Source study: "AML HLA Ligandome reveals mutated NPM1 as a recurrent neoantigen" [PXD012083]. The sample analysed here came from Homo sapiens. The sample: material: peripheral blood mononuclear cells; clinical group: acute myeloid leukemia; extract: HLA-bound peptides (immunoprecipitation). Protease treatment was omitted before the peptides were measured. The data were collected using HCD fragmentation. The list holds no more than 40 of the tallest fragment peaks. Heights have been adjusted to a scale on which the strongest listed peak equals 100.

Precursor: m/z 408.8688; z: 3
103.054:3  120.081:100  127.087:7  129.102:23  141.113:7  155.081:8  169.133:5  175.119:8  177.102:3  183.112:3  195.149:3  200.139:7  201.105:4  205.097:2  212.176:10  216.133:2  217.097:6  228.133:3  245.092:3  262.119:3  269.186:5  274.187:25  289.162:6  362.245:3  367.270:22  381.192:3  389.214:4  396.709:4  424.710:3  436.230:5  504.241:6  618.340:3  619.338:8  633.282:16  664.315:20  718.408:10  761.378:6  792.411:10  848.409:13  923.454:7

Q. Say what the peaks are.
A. {"y1 +R": 175.119, "y3 +GG": 289.162, "y4 +F": 436.230, "y7 +GGN": 664.315, "y8 +K": 792.411, "y8²⁺": 396.709, "y9 +M": 923.454, "b2 +FG": 205.097, "a2": 177.102, "GP-CO internal": 127.087, "GP internal": 155.081, "NF internal": 262.119, "immonium F": 120.081}

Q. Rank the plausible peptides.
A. FGPMKGGNFGGR, very high

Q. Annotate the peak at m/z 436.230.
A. Assignment for m/z 436.230: y4, i.e. the last 4 residues (FGGR), charge 1+.

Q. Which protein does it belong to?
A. Heterogeneous nuclear ribonucleoprotein A1 (HNRNPA1, P09651), residues 325 to 336; it is shared, with other genes numbering 1.

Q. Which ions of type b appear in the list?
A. b2.

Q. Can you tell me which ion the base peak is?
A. For m/z 120.081, the assignment is immonium F: the immonium ion of phenylalanine.